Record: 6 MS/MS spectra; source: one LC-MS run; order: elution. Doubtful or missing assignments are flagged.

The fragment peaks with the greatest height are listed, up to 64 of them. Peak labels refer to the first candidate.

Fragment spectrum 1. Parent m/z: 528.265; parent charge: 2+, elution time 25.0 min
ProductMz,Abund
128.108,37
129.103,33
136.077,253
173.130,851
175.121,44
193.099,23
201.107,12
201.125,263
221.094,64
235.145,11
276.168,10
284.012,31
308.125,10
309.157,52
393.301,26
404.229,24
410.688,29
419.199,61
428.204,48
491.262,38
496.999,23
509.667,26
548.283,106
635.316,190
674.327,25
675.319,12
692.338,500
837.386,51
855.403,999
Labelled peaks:
- 855.403: y8
- 173.130: a2
- 692.338: y7
- 201.125: b2
- 136.077: immonium Y
- 635.316: y6
- 548.283: y5
- 221.094: internal-YG
- 419.199: y8-H2O²⁺
- 309.157: y6-H2O²⁺
- 837.386: y8-H2O
- 428.204: y8²⁺
- 175.121: y1
- 491.262: y4
- 674.327: y7-H2O
- 404.229: y3
- 193.099: internal-YG-CO
- 276.168: y2
- 308.125: internal-YGS
Best match: TVYGSGSQTR
Probability correct: 99%
Competing matches: none
Chemical formula: C43H70N14O17 | Protein: UDP-glucuronic acid decarboxylase 1 (UXS1, Q8NBZ7) | Location: 288-297

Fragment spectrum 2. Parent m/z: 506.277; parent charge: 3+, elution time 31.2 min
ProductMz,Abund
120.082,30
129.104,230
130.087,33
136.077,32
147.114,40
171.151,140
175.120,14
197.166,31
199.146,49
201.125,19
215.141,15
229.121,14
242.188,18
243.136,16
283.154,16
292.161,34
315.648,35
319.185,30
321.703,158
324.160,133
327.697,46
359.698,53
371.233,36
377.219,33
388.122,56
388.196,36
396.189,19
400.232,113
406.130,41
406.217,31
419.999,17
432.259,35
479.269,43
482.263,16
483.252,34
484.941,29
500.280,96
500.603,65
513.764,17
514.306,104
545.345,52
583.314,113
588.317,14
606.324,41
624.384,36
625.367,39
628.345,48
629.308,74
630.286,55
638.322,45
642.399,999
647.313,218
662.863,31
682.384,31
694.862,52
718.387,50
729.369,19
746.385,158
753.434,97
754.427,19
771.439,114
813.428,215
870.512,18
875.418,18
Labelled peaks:
- 642.399: y5
- 129.104: y1-H2O
- 647.313: b5
- 321.703: y5²⁺
- 746.385: b6
- 324.160: b5²⁺
- 771.439: y6
- 583.314: b5-CH4SO
- 753.434: y6-H2O
- 500.280: b4
- 629.308: b5-H2O
- 500.603: parent-NH3³⁺
- 388.122: internal-EEM[Oxidation]-H2O
- 630.286: b5-NH3
- 694.862: y11²⁺
- 545.345: y4
- 718.387: a6
- 638.322: y10²⁺
- 606.324: y10-CH4SO²⁺
- 406.130: internal-EEM[Oxidation]
- 147.114: y1
- 625.367: y5-NH3
- 371.233: b3
- 624.384: y5-H2O
- 315.648: b5-NH3²⁺
- 432.259: y3
- 483.252: b4-NH3
- 377.219: y6-H2O²⁺
- 130.087: y1-NH3
- 682.384: b6-CH4SO
- 662.863: y11-CH4SO²⁺
- 484.941: parent-CH4SO³⁺
- 201.125: internal-VE-CO
- 242.188: b2
- 875.418: b7
- 870.512: y7
- 243.136: internal-IE
- 482.263: b4-H2O
- 215.141: internal-IE-CO
- 229.121: internal-VE
Best match: KIEEM[Oxidation]VEPLREK
Probability correct: 99%
Competing matches: none
Chemical formula: C65H113N17O22S | Protein: UDP-glucuronic acid decarboxylase 1 (UXS1, Q8NBZ7) | Location: 54-65

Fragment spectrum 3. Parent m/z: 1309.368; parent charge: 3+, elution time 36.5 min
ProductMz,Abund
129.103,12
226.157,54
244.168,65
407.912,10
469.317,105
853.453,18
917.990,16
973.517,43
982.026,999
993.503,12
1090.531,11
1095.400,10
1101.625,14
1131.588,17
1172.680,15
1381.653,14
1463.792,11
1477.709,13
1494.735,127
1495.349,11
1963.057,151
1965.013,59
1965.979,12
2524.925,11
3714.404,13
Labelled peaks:
- 982.026: y16²⁺
- 1963.057: y16
- 469.317: y4
- 244.168: y2
- 226.157: y2-H2O
- 973.517: b17-H2O²⁺
- 853.453: y14²⁺
- 917.990: y15²⁺
- 1101.625: y9
- 129.103: y1-H2O
- 1463.792: y12
Best match: PVVPLEEGLNKAIHYFRKELEYQANNQYIPKPK
Probability correct: 60%
Competing matches: another sequence or form (40%)

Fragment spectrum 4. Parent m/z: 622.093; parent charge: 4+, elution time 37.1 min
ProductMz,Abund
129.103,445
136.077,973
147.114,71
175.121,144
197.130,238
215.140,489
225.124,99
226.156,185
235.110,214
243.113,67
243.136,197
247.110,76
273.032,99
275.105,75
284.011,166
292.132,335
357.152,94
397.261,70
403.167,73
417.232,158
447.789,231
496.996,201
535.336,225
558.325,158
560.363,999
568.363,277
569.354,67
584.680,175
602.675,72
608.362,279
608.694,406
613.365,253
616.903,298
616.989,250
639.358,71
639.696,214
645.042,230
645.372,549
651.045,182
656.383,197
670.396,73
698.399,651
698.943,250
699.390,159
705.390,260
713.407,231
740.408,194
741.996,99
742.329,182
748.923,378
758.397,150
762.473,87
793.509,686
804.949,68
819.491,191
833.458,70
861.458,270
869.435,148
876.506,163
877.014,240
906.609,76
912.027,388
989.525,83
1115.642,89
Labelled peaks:
- 136.077: immonium Y
- 793.509: y7
- 698.399: b5
- 748.923: y13²⁺
- 568.363: y5
- 861.458: b6
- 713.407: y12²⁺
- 535.336: y9²⁺
- 656.383: y11²⁺
- 740.408: y13-NH3²⁺
- 175.121: y1
- 989.525: b7
- 906.609: y8
- 670.396: a5
- 397.261: y7²⁺
- 833.458: a6
- 569.354: b4
Best match: [Acetyl]-RKELEYQANNQYIPKPKPAR
Probability correct: 85%
Competing matches: another sequence or form (15%)
Chemical formula: C111H177N33O32 | Protein: UDP-glucuronic acid decarboxylase 1 (UXS1, Q8NBZ7) | Location: 392-411

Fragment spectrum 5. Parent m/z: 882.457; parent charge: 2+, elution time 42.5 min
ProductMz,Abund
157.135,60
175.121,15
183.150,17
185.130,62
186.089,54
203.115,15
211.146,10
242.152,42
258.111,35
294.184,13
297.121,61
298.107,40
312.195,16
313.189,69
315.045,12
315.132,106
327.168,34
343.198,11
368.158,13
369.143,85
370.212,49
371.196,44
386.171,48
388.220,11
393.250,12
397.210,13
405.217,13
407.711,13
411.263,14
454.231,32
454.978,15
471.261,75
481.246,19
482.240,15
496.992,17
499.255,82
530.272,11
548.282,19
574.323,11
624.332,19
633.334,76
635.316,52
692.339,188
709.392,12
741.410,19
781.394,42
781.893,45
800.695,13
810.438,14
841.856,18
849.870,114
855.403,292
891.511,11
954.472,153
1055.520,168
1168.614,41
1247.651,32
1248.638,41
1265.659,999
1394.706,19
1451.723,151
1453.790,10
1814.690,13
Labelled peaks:
- 1265.659: y12
- 855.403: y8
- 692.339: y7
- 1055.520: y10
- 954.472: y9
- 1451.723: y14
- 315.132: internal-QGE
- 499.255: b5
- 633.334: y12²⁺
- 471.261: a5
- 313.189: b3
- 185.130: b2
- 297.121: internal-QGE-H2O
- 157.135: a2
- 186.089: internal-QG
- 635.316: y6
- 370.212: b4
- 781.893: y15-H2O²⁺ 13C
- 781.394: y15-H2O²⁺
- 242.152: internal-LQ
- 1248.638: y12-NH3
- 1168.614: y11
- 1247.651: y12-H2O
- 481.246: b5-H2O
- 624.332: y12-H2O²⁺
- 548.282: y5
- 1394.706: y13
- 183.150: internal-PL-CO
- 312.195: internal-PLT
- 175.121: y1
- 810.438: b8
- 411.263: internal-PLTV
- 294.184: internal-PLT-H2O
- 397.210: internal-GEPL
- 709.392: b7
- 530.272: y5-H2O
- 211.146: internal-PL
Best match: ALQGEPLTVYGSGSQTR
Probability correct: 99%
Competing matches: none
Chemical formula: C75H122N22O27 | Protein: UDP-glucuronic acid decarboxylase 1 (UXS1, Q8NBZ7) | Location: 281-297

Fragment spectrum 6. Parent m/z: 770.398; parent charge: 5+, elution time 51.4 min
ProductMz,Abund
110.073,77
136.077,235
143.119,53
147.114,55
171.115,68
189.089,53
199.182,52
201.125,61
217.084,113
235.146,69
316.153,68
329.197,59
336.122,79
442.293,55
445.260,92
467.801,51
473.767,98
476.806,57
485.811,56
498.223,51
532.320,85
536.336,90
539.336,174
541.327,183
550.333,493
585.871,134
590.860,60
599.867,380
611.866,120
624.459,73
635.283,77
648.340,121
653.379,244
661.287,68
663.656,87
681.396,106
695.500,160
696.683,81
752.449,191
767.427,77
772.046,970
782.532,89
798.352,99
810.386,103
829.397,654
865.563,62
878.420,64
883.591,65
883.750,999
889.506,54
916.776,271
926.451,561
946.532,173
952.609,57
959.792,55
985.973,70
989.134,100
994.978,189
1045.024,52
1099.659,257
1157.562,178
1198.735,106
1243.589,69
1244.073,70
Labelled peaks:
- 136.077: immonium Y
- 648.340: y12²⁺
- 798.352: b15-H2O²⁺
- 110.073: immonium H
- 147.114: y1
Best match: YEAGTYSLNVTYGGHQVPGSPFKVPVHDVTDASKVK
Probability correct: 60%
Competing matches: another sequence or form (40%)

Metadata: The sample comes from Homo sapiens. Precursors were fragmented using HCD.